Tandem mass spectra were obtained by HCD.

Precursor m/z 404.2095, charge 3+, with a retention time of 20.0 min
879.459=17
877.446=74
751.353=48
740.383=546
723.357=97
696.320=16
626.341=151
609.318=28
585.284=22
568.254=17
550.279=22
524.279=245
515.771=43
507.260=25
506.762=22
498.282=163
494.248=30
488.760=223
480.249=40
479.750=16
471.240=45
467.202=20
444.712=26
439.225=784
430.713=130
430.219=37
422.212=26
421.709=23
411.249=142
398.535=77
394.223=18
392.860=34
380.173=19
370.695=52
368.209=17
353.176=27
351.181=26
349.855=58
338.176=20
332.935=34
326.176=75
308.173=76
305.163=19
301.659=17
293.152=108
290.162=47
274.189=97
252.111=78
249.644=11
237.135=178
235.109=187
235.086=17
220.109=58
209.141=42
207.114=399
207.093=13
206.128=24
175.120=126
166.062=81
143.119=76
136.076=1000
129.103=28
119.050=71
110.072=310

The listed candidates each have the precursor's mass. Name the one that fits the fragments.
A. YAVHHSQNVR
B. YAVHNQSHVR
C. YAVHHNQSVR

B. The matched b and y ions number 10 for A, 16 for B and 10 for C.

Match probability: 99%
Assigned peaks: 136.08: immonium Y; 439.23: y7^2; 740.38: y6; 207.11: a2; 110.07: immonium H; 524.28: y9^2; 488.76: y8^2; 235.11: b2; 237.14: VH internal; 498.28: y4; 626.34: y5; 411.25: y3; 430.71: y7-17^2; 175.12: y1; 293.15: y7^3; 274.19: y2; 723.36: y6-17; 252.11: HN internal; 398.54: prec-17^3; 308.17: AVH internal; 326.18: y8^3; 877.45: y7; 349.86: y9^3; 370.70: y6^2; 471.24: b4; 515.77: y9-17^2; 209.14: VH-28 internal; 480.25: y8-17^2; 430.22: y7-18^2; 609.32: y5-17; 351.18: VHN internal; 206.13: y3^2; 585.28: b5; 467.20: HNQS internal; 380.17: HNQ internal; 305.16: y5-17^2; 394.22: y3-17; 568.25: b5-17; 696.32: b6-17; 479.75: y8-18^2; 249.64: y4^2